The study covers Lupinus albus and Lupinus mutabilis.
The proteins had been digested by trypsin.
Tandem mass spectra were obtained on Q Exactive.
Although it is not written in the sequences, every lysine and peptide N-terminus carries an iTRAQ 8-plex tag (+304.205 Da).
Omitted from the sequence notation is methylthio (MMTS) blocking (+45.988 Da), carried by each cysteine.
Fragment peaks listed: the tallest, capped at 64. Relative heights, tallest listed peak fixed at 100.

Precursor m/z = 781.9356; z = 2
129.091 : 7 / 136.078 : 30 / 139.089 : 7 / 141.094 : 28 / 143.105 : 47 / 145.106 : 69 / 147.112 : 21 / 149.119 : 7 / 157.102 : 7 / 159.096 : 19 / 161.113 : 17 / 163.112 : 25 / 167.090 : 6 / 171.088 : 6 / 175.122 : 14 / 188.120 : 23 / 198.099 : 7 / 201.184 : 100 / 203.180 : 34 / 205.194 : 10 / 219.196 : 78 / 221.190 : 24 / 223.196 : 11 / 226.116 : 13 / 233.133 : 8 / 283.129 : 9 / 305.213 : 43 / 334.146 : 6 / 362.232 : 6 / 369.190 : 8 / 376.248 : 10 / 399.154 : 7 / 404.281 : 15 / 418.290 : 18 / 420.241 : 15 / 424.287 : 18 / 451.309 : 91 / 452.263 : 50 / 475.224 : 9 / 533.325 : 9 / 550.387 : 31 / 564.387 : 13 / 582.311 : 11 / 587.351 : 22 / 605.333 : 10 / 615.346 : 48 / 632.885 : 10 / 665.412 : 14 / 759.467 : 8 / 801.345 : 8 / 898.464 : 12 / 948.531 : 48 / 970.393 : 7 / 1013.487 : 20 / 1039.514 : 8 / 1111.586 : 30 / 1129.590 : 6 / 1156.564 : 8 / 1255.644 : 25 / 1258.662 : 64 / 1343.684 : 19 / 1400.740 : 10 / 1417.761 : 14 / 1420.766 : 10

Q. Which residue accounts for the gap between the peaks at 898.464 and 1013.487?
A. The gap equals 115.023 and corresponds to aspartate (D), which has a residue mass of 115.027.

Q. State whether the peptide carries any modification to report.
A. None.

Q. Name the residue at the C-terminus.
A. It is lysine (K).

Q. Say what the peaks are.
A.
* 550.387 = y_2+ +VK
* 665.412 = y_3+ +D
* 948.531 = y_6+ +PAD
* 1111.586 = y_7+ +Y
* 615.346 = b_2+ +FY
* 898.464 = b_5+ +PAD
* 1013.487 = b_6+ +D
* 424.287 = a_1+
* 587.351 = a_2+
* 136.078 = imm Y
* 305.213 = cleaved tag

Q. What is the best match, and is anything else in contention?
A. {"FYPADDVK": "98%"}